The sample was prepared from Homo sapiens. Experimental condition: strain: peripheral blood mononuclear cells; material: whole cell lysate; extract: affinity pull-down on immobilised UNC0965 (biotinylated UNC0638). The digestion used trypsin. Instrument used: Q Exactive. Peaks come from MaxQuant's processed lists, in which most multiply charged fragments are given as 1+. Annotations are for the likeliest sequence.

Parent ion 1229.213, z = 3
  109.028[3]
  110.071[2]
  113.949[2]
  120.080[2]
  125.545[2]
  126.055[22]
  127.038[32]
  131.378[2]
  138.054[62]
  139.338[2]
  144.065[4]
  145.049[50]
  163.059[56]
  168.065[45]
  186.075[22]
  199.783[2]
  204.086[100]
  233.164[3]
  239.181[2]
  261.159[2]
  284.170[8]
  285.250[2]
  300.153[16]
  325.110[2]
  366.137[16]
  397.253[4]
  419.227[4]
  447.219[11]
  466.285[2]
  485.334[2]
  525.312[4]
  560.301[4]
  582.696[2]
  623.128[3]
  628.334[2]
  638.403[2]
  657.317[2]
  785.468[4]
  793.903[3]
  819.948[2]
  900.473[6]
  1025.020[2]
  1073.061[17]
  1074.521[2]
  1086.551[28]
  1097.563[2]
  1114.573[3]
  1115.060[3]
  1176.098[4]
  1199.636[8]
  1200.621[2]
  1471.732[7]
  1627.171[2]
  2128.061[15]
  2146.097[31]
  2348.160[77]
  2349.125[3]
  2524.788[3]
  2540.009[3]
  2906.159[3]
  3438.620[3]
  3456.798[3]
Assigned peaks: [(284.17, "y2"), (397.25, "y3"), (525.31, "y4"), (638.40, "y5"), (785.47, "y6"), (1086.55, "y9"), (1199.64, "y10"), (1471.73, "y13"), (300.15, "b3"), (447.22, "b4"), (560.30, "b5"), (657.32, "b6-NH3"), (419.23, "a4"), (138.05, "HexNAc fragment oxonium"), (144.07, "HexNAc fragment oxonium"), (168.07, "HexNAc-2H2O oxonium"), (186.08, "HexNAc-H2O oxonium"), (204.09, "HexNAc oxonium"), (366.14, "HexHexNAc oxonium"), (1073.06, "Y0++"), (2348.16, "Y1"), (233.16, "int. IF-CO"), (261.16, "int. IF"), (110.07, "imm. H"), (120.08, "imm. F")]
Putative peptide: ADIFIN[Glycan:HexNAc2Hex7]GSQLGEDFIQLHK (probable, 90%)
Modifications: an N-glycan of composition HexNAc2Hex7 on N6
Molecular formula: C155H245N27O75
Calculated mass: 3684.6187 Da
Bond coverage: 11 of 18
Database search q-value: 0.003
Protein's organism: Homo sapiens
Stretches of unproven order: A1-I3, G7-Q9, G11-D13, H18-K19